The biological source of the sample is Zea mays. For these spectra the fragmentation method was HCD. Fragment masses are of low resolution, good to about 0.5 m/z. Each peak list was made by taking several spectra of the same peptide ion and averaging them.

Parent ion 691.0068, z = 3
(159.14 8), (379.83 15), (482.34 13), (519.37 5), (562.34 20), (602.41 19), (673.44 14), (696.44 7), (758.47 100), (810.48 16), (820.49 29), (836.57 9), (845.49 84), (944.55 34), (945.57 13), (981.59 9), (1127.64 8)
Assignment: GMHAVLSNLGM[Oxidation]VSPVNSGER
Estimated probability: 0.80
Other possibilities: GM[Oxidation]HAVLSNLGMVSPVNSGER (0.10)
Interpreted peaks for the first candidate: 379.83 y7 2+; 562.34 y5; 696.44 b7; 758.47 y7; 810.48 b8; 845.49 y8; 944.55 y9; 945.57 y9 isotope; 1127.64 b11